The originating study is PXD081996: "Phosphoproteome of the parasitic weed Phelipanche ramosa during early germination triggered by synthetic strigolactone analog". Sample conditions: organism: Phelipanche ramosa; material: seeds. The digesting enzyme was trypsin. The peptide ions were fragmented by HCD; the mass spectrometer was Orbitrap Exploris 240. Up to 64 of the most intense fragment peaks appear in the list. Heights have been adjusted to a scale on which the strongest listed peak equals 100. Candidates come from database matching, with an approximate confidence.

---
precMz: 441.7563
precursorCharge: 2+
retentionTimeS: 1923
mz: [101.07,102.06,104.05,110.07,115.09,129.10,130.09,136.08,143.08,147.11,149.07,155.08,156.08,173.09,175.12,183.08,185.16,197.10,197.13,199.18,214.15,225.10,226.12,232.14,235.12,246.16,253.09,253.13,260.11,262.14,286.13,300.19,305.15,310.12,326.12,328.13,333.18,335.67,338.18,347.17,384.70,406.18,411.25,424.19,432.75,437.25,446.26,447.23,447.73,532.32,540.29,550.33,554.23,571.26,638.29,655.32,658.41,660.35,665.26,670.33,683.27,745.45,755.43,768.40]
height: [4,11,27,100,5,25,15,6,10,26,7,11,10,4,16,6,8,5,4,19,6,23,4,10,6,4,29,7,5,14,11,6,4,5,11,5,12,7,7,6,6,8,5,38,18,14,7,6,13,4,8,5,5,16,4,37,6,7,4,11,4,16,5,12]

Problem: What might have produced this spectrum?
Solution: HSIVIADK - very strong, 99%

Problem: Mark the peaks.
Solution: 147.11 y1+, 262.14 y2+, 333.18 y3+, 446.26 y4+, 658.41 y6+, 745.45 y7+, 225.10 b2+, 338.18 b3+, 437.25 b4+, 550.33 b5+, 129.10 y1-H2O+, 130.09 y1-NH3+, 532.32 b5-H2O+, 197.10 a2+, 432.75 prec-H2O++, 300.19 internal-SIV, 110.07 imm(H)